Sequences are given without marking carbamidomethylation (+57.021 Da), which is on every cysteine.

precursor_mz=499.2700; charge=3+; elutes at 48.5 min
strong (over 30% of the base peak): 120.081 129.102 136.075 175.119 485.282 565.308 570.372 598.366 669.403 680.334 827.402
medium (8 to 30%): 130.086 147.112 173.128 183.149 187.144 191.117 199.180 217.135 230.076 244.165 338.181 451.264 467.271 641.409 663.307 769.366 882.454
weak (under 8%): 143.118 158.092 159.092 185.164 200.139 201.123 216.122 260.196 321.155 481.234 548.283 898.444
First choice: RLGASLAFN(deam)NIYR 98%
Formula: C67H106N20O19; Calculated mass: 1494.7943 Da; Error: -4.1 ppm; Intensity explained: 77%; Source protein: DNA-dependent protein kinase catalytic subunit (PRKDC, P78527); Location: 1075-1087; Taxon: Homo sapiens; Observed mass: 1494.788 Da
Peak identities: 120.081 is immonium F; 136.075 is immonium Y; 158.092 is y1-NH3; 173.128 is int SL-CO; 175.119 is y1; 191.117 is b4-NH3(2+); 201.123 is int SL; 230.076 is int N(deam)N; 321.155 is y2-NH3; 338.181 is y2; 451.264 is y3; 467.271 is b5-H2O; 485.282 is b5; 548.283 is y4-NH3; 565.308 is y4; 570.372 is a6; 598.366 is b6; 641.409 is a7; 663.307 is y5-NH3; 669.403 is b7; 680.334 is y5; 827.402 is y6; 898.444 is y7

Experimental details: The analysed material came from Homo sapiens. The digestion used trypsin. The experiment used HCD for fragmentation.